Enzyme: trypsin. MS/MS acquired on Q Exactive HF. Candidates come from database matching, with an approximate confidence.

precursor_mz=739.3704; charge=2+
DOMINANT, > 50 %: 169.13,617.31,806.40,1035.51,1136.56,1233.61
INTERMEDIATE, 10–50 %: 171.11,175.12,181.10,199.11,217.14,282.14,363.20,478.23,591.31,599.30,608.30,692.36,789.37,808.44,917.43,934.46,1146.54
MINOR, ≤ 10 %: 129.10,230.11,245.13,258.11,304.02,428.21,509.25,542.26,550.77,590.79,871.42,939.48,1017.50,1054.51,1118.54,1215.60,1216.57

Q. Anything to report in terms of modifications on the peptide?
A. Nope.

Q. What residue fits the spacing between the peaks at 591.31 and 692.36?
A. The step is 101.05; threonine (T) has residue mass 101.05 and matches it.

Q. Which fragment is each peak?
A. 175.12 is y1 | 363.20 is y3 | 478.23 is y4 | 591.31 is y5 | 692.36 is y6 | 806.40 is y7 | 934.46 is y8 | 1035.51 is y9 | 1136.56 is y10 | 1233.61 is y11 | 617.31 is y11^2 | 245.13 is b2 | 789.37 is y7-NH3 | 917.43 is y8-NH3 | 1017.50 is y9-H2O | 509.25 is y9-H2O^2 | 1118.54 is y10-H2O | 1215.60 is y11-H2O | 608.30 is y11-H2O^2 | 217.14 is a2 | 171.11 is int(PT-CO) | 181.10 is int(PT-H2O) | 199.11 is int(PT) | 230.11 is int(TQ) | 428.21 is int(PTTQ) | 542.26 is int(PTTQN)

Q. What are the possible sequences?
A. {"LMPTTQNTLDSTR": "99%"}

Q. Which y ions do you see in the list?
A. y1, y3, y4, y5, y6, y7, y8, y9, y10 and y11.